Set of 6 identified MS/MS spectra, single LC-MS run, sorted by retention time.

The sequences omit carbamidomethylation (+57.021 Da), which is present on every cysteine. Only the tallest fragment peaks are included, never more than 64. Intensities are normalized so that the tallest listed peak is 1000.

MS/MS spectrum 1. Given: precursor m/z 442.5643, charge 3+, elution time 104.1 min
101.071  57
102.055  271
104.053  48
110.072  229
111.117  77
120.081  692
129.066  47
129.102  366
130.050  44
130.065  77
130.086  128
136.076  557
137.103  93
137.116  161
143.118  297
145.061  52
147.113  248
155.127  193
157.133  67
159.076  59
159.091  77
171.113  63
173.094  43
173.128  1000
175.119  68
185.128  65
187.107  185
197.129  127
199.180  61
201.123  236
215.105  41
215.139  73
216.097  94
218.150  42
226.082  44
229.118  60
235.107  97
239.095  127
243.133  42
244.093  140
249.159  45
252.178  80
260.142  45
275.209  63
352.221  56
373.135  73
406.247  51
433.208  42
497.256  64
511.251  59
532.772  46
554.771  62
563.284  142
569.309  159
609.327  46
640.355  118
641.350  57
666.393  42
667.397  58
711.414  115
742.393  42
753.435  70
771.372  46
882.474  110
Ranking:
#1 SLNEELAYMKK 99%
Ion assignments:
147.113  y1
275.209  y2
406.247  y3
569.309  y4
640.355  y5
753.435  y6
882.474  y7
563.284  y9++
201.123  b2
129.102  y1-H2O
130.086  y1-NH3
497.256  y8-H2O++
554.771  y9-NH3++
173.128  a2
373.135  NEE internal
102.055  immonium E
104.053  immonium M
136.076  immonium Y

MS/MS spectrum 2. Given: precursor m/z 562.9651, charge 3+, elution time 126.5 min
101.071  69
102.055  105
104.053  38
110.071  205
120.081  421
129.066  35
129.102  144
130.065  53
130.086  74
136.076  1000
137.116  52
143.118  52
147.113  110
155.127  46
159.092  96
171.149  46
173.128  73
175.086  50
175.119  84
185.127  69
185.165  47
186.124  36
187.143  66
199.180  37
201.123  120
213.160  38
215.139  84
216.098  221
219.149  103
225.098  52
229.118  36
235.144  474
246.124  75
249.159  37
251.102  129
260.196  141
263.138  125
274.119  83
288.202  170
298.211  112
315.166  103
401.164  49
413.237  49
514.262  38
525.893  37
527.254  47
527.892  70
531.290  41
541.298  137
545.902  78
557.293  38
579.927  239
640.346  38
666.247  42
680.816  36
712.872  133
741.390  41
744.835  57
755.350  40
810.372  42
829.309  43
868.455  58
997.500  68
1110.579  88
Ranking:
#1 YVTNVLEINHEDLK 90%
Ion assignments:
147.113  y1
260.196  y2
868.455  y7
997.500  y8
1110.579  y9
712.872  y12++
263.138  b2
129.102  y1-H2O
130.086  y1-NH3
235.144  a2
315.166  VTN internal
102.055  immonium E
110.071  immonium H
136.076  immonium Y

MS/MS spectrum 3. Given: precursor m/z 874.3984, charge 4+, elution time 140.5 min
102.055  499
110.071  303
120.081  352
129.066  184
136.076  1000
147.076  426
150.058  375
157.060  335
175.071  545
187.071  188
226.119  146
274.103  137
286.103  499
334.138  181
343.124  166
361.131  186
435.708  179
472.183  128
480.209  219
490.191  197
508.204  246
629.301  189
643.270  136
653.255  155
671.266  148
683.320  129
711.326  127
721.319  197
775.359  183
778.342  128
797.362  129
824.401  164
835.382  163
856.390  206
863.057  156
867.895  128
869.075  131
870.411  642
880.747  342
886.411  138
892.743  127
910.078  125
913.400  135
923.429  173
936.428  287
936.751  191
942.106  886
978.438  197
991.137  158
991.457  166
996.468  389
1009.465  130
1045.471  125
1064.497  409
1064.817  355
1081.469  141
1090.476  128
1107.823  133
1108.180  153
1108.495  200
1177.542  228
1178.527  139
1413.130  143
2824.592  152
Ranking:
#1 SSEGFYPSPQHMVQTNHYQVSGYPGSHGITAM 90%
Ion assignments:
150.058  y1
629.301  y6
870.411  y9
435.708  y9++
1177.542  y12
683.320  y19+++
880.747  y24+++
942.106  y26+++
996.468  y27+++
1045.471  y28+++
1064.497  y29+++
175.071  b2
361.131  b4
508.204  b5
671.266  b6
775.359  y15-H2O++
157.060  b2-H2O
286.103  b3-H2O
343.124  b4-H2O
490.191  b5-H2O
653.255  b6-H2O
147.076  a2
480.209  a5
643.270  a6
187.071  EG internal
226.119  PQ internal
274.103  SEG internal
334.138  EGF internal
102.055  immonium E
110.071  immonium H
120.081  immonium F
136.076  immonium Y

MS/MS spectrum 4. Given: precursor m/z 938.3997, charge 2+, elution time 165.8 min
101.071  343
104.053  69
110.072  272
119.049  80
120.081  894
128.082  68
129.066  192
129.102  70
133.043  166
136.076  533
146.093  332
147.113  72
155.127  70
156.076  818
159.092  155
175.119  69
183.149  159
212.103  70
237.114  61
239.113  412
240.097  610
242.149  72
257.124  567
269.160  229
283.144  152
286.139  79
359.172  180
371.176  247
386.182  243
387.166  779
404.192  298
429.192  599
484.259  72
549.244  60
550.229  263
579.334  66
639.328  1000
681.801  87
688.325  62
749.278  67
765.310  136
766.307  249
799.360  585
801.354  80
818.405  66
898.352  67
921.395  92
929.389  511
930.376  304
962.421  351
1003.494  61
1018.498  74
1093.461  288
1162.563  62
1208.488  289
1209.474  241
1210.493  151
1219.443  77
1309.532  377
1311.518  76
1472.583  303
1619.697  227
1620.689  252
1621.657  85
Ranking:
#1 QQFYTDMYCPICLH 99%
Ion assignments:
156.076  y1
269.160  y2
429.192  y3
639.328  y5
799.360  y6
962.421  y7
1093.461  y8
1208.488  y9
1309.532  y10
257.124  b2
404.192  b3
239.113  b2-H2O
240.097  b2-NH3
386.182  b3-H2O
387.166  b3-NH3
549.244  b4-H2O
550.229  b4-NH3
766.307  b6-NH3
1219.443  b9-H2O
101.071  a1
929.389  parent-H2O++
371.176  CPI internal
484.259  PICL internal
104.053  immonium M
110.072  immonium H
120.081  immonium F
133.043  immonium C(cam)
136.076  immonium Y

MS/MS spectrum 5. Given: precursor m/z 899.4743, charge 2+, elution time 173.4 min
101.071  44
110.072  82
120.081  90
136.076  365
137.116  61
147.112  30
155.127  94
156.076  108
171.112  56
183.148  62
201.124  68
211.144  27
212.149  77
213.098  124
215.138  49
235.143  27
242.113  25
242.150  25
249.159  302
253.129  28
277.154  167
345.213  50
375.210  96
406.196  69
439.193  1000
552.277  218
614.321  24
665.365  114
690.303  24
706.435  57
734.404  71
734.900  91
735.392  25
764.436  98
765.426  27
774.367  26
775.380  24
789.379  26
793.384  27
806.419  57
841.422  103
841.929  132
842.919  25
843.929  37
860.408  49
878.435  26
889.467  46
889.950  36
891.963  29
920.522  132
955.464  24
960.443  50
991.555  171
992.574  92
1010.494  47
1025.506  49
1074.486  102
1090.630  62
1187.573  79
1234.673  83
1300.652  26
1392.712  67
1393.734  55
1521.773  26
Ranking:
#1 YLEGTGSVAGVVLLPEGH 99%
Ion assignments:
156.076  y1
213.098  y2
439.193  y4
552.277  y5
665.365  y6
764.436  y7
920.522  y9
991.555  y10
1090.630  y11
1234.673  y13
1521.773  y16
277.154  b2
406.196  b3
878.435  b9
690.303  b7-H2O
789.379  b8-H2O
860.408  b9-H2O
249.159  a2
171.112  VA internal
183.148  LP-CO internal
211.144  LP internal
110.072  immonium H
136.076  immonium Y

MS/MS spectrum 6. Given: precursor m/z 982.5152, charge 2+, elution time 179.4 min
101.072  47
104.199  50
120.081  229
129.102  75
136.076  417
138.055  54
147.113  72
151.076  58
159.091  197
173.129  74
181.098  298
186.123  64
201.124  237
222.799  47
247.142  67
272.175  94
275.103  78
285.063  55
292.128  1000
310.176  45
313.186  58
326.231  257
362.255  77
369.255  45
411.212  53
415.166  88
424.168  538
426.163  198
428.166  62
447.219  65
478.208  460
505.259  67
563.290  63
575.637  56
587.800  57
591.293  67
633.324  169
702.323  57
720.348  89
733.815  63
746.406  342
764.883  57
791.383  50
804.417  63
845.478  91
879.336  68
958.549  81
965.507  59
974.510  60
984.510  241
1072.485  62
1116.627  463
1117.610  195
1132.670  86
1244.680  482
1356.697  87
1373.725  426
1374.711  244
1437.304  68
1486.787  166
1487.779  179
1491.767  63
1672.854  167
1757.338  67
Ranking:
#1 YQWLEGAGTLVLQEGTAK 99%
Ion assignments:
147.113  y1
505.259  y5
633.324  y6
746.406  y7
845.478  y8
958.549  y9
1116.627  y11
1244.680  y13
1373.725  y14
1486.787  y15
292.128  b2
478.208  b3
591.293  b4
720.348  b5
129.102  y1-H2O
201.124  y2-NH3
1356.697  y14-NH3
275.103  b2-NH3
702.323  b5-H2O
101.072  immonium Q
136.076  immonium Y
159.091  immonium W
1487.779  y15 isotope

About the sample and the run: The material is from Homo sapiens. Experimental condition: material: breast tumour tissue (FFPE) spiked with super-SILAC mix. Frag. method: HCD.